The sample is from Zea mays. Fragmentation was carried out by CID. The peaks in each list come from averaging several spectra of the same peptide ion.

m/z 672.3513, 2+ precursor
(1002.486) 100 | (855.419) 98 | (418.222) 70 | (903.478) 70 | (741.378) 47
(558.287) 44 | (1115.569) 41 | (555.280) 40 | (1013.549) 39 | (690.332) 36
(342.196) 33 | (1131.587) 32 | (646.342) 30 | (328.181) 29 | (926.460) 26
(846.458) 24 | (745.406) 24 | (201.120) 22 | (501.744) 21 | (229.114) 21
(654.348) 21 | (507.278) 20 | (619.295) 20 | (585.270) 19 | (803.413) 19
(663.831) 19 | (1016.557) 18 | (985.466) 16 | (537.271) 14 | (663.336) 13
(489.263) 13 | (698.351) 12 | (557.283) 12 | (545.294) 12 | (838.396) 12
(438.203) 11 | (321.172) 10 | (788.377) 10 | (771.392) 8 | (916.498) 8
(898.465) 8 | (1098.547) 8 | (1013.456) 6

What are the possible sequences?
DILFNSVHPSSK [99%]

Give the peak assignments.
{"321.172": "y3 +SSK", "418.222": "y4 +P", "555.280": "y5 +H", "654.348": "y6 +V", "741.378": "y7 +S", "855.419": "y8 +N", "1002.486": "y9 +F", "501.744": "y9^2", "1115.569": "y10 +L", "558.287": "y10^2", "229.114": "b2 +DI", "342.196": "b3 +L", "489.263": "b4 +F", "690.332": "b6 +NS", "926.460": "b8 +VH", "537.271": "y5-18", "838.396": "y8-17", "985.466": "y9-17", "1098.547": "y10-17", "771.392": "b7-18", "201.120": "a2", "898.465": "a8", "663.336": "precursor-18^2", "663.831": "precursor-17^2", "438.203": "NSVH internal"}